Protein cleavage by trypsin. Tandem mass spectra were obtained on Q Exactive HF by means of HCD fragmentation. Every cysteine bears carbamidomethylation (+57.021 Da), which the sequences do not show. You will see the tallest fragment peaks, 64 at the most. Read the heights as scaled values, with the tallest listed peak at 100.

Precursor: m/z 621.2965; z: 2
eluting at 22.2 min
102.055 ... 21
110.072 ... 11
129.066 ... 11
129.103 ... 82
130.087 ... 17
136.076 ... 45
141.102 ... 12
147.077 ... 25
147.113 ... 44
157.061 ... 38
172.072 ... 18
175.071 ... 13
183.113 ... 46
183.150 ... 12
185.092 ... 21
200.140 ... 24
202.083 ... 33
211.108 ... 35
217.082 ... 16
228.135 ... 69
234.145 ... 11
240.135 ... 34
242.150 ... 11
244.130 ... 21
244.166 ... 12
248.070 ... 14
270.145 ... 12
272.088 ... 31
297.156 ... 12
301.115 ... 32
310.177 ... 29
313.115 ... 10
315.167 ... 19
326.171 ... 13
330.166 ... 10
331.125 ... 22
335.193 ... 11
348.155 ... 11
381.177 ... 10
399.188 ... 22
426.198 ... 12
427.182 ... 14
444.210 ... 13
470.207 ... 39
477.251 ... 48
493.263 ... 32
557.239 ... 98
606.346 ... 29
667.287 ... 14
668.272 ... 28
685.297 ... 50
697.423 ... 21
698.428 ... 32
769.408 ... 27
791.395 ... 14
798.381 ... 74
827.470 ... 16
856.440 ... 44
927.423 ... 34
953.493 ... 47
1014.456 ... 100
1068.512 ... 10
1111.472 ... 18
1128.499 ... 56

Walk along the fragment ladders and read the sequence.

The precursor's neutral mass is 1240.578 Da, given m/z 621.2965 and charge 2+.

The y ladder begins at 19.018 (water plus a proton) and is read from the C-terminus:
y1 147.113: +128.095 = K
y2 310.177: +163.064 = Y
y3 470.207: +160.030 = C(+57.02)
y4 557.239: +87.032 = S
y5 685.297: +128.058 = Q
y6 798.381: +113.084 = L/I
y7 927.423: +129.042 = E
y8 1014.456: +87.033 = S
y9 1128.499: +114.043 = N
From the final y ion to the full peptide (MH+): 113.09 = L/I

In the b series, reading runs from the N-terminus and begins at a proton (1.007):
b2 228.135: +227.128 = maybe A + R, or L/I + N, or Q + V; order not shown
b3 315.167: +87.032 = S
b4 444.210: +129.043 = E

The assignment is INSELQSCYK, and calculation gives its mass as 1240.576 Da. The mass differences alone cannot distinguish L from I.

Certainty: 0.99
Ion assignments: {"147.11": "y1", "310.18": "y2", "470.21": "y3", "557.24": "y4", "685.30": "y5", "798.38": "y6", "927.42": "y7", "1014.46": "y8", "1128.50": "y9", "228.14": "b2", "315.17": "b3", "444.21": "b4", "129.10": "y1-H2O", "130.09": "y1-NH3", "667.29": "y5-H2O", "668.27": "y5-NH3", "1111.47": "y9-NH3", "211.11": "b2-NH3", "297.16": "b3-H2O", "426.20": "b4-H2O", "427.18": "b4-NH3", "200.14": "a2", "202.08": "int NS", "217.08": "int SE", "242.15": "int LQ", "248.07": "int SC", "313.12": "int NSE-H2O", "330.17": "int SEL", "331.13": "int NSE", "102.06": "imm. E", "136.08": "imm. Y"}
Likely also present: SSDPSYLSATSK/2 at m/z 621.80, with b2 175.07, y2 234.15, y3 335.19, y5 493.26, y6 606.35, y7 769.41, y8 856.44, y9 953.49